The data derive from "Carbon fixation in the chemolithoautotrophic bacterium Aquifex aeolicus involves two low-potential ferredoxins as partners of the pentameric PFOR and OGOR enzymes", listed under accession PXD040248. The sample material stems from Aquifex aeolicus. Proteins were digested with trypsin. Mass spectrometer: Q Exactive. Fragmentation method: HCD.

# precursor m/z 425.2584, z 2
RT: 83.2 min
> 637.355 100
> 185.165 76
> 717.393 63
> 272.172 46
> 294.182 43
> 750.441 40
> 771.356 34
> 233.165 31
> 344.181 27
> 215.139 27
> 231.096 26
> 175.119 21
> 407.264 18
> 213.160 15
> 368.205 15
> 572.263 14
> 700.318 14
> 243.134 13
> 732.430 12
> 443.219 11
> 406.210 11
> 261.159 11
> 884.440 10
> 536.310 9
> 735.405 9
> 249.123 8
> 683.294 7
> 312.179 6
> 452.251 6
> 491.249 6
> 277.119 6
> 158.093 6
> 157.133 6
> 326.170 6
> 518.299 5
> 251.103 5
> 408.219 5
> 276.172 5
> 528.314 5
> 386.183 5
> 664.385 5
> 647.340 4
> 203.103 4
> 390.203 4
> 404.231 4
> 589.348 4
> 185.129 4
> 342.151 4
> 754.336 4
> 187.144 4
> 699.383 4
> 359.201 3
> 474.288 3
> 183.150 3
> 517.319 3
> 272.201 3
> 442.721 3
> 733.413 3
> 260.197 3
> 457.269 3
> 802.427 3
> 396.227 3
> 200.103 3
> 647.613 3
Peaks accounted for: {"185.165": "a2", "213.160": "b2", "276.172": "y2-H2O", "294.182": "y2", "326.170": "int. LTE-H2O", "344.181": "int. LTE", "407.264": "y3", "457.269": "int. LTEI", "491.249": "int. TEIF", "518.299": "y4-H2O", "536.310": "y4", "637.355": "y5", "732.430": "y6-H2O", "733.413": "y6-NH3", "750.441": "y6"}
Proposed peptides: {"VLTEIFK": "confident, 99%"}
Modified residues: none
Formula: C41H68N8O11
Precursor mass error: +1.8 ppm
Explained intensity: 42%
Cleavages seen: 5 of 6
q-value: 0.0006
Stretches of unproven order: F6-K7
Further peaks fit a co-eluting peptide: LEFLAQEMHR, charge 3, m/z 425.22; its peaks: y1 175.119, b2 243.134, y2 312.179, b3 390.203, y3 443.219, y4 572.263, y5 700.318, y6 771.356, y7 884.440